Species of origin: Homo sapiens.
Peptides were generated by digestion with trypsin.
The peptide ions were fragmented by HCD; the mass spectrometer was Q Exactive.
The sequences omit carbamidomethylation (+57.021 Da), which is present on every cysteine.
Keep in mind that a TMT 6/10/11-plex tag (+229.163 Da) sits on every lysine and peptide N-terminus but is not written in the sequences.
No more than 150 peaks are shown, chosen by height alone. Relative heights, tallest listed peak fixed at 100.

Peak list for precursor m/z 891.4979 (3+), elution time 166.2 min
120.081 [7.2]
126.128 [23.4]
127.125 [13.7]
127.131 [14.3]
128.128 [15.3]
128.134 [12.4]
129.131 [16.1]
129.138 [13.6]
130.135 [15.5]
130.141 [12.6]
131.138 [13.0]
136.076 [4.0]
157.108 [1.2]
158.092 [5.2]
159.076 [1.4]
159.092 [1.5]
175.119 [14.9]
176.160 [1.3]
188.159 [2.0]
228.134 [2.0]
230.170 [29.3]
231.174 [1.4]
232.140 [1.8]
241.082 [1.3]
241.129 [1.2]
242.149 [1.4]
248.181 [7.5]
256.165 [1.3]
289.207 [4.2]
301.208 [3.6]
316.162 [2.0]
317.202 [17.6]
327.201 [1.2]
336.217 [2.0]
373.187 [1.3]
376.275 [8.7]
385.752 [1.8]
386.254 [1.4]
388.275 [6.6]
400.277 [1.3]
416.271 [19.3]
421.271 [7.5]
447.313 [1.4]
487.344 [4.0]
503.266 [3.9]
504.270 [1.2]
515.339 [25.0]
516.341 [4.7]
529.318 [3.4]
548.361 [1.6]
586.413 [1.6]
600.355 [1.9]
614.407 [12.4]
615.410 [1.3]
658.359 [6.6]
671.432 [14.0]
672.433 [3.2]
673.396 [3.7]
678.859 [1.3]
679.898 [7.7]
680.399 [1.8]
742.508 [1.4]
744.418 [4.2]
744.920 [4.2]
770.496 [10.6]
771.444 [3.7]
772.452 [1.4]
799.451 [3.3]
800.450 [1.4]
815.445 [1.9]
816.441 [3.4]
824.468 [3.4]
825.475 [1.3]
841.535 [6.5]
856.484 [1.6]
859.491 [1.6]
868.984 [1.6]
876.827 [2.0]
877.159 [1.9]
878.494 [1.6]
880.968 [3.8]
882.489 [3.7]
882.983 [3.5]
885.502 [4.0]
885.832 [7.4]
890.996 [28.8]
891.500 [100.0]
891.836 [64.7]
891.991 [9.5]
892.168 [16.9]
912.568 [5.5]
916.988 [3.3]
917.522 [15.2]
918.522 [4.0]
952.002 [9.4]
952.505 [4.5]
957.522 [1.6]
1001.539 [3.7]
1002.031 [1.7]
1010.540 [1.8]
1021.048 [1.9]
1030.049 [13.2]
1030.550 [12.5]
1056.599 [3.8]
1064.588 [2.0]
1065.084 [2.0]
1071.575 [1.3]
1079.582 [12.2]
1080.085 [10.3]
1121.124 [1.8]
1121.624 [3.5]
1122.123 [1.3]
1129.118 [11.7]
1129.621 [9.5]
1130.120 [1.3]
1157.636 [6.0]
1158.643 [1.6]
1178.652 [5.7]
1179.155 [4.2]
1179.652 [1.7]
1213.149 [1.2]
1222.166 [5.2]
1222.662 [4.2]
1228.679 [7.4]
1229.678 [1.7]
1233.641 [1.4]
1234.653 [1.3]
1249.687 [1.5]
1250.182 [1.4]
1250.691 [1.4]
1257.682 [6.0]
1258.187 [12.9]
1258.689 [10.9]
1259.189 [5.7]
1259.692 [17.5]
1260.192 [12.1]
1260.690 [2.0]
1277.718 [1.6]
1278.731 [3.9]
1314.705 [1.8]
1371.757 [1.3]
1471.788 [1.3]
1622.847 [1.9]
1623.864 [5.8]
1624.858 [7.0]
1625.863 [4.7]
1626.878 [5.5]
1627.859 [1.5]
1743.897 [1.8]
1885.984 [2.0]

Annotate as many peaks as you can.
120.081 (imm. F) | 126.128 (reporter) | 127.125 (reporter) | 127.131 (reporter) | 128.128 (reporter) | 128.134 (reporter) | 129.131 (reporter) | 129.138 (reporter) | 130.135 (reporter) | 130.141 (reporter) | 131.138 (reporter) | 157.108 (y1-H2O) | 158.092 (y1-NH3) | 159.076 (int. AS) | 175.119 (y1) | 228.134 (int. GVA) | 230.170 (whole tag) | 231.174 (whole tag M+1) | 232.140 (y2) | 242.149 (int. QL) | 256.165 (int. VVG) | 289.207 (a1) | 316.162 (y3-NH3) | 317.202 (b1) | 327.201 (int. VGVA) | 373.187 (int. PFQ) | 388.275 (a2) | 416.271 (b2) | 487.344 (a3) | 515.339 (b3) | 516.341 (b3 M+1) | 586.413 (a4) | 614.407 (b4) | 615.410 (b4 M+1) | 671.432 (b5) | 672.433 (b5 M+1) | 673.396 (y6) | 679.898 (y12^2+) | 680.399 (y12^2+ M+1) | 744.418 (y13^2+) | 744.920 (y13^2+ M+1) | 770.496 (b6) | 841.535 (b7) | 878.494 (b16^2+) | 880.968 (y16^2+) | 885.502 (prec-H2O^3+) | 885.832 (prec-NH3^3+) | 891.500 (prec^3+) | 891.836 (prec^3+ M+1) | 892.168 (prec^3+ M+2) | 912.568 (b8) | 917.522 (y8) | 918.522 (y8 M+1) | 952.002 (y18^2+) | 952.505 (y18^2+ M+1) | 1001.539 (y19^2+) | 1021.048 (y20-H2O^2+) | 1030.049 (y20^2+) | 1030.550 (y20^2+ M+1) | 1056.599 (y9-NH3) | 1064.588 (b19^2+) | 1065.084 (b19^2+ M+1) | 1079.582 (y21^2+) | 1080.085 (y21^2+ M+1) | 1121.124 (b20^2+) | 1121.624 (b20^2+ M+1) | 1122.123 (b20^2+ M+2) | 1129.118 (y22^2+) | 1129.621 (y22^2+ M+1) | 1130.120 (y22^2+ M+2) | 1157.636 (y10-NH3) | 1158.643 (y10-NH3 M+1) | 1178.652 (y23^2+) | 1179.155 (y23^2+ M+1) | 1179.652 (y23^2+ M+2) | 1228.679 (y11-NH3) | 1229.678 (y11-NH3 M+1) | 1249.687 (b23^2+) | 1250.182 (b23^2+ M+1) | 1250.691 (b23^2+ M+2) | 1314.705 (b12) | 1743.897 (y16-NH3) | 1885.984 (y18-NH3)

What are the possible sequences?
{"SVVVGVAASGEEIATRPFQLVTGR": "99%"}

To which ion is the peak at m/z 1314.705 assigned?
The peak at m/z 1314.705 is b12: the first 12 residues (SVVVGVAASGEE), charge 1+.